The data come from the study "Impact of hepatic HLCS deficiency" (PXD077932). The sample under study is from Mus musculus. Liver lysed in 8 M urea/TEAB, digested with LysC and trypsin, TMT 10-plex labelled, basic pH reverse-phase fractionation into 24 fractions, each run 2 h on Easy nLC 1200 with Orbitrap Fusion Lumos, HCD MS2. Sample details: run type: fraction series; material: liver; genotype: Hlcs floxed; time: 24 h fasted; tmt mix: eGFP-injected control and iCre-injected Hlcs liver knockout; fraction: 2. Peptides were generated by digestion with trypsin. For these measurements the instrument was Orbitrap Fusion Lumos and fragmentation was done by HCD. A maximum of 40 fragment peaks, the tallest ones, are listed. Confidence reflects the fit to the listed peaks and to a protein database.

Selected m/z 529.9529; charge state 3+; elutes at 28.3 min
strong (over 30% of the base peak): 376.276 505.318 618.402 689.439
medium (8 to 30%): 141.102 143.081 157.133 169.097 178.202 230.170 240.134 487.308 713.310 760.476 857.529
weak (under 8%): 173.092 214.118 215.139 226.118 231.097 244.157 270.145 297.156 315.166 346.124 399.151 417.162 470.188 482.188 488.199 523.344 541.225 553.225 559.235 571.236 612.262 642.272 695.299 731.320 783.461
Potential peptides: {"AAATEDATPAALEK[TMT6plex]": "99%"}
Calculated monoisotopic mass: 1586.8355 Da; Matched intensity: 84%; Cleavages seen: 10 of 13; Taxon: Mus musculus; Precursor neutral mass: 1586.837 Da; Order not shown by the fragments: E5-D6, A7-T8
Peak annotations: 505.32 y2 | 376.28 y1 | 618.40 y3 | 689.44 y4 | 857.53 y6 | 230.17 cleaved tag | 760.48 y5 | 169.10 internal PA | 713.31 b8-H2O | 240.13 internal PAA | 143.08 b2 | 487.31 y2-H2O | 141.10 internal PA-CO | 731.32 b8 | 417.16 internal ATED | 541.23 b6-H2O | 559.24 b6 | 346.12 internal TED | 612.26 b7-H2O | 173.09 internal AT | 214.12 b3 | 270.15 internal ATP | 315.17 b4 | 297.16 b4-H2O | 231.10 internal TE | 244.16 y2-H2O++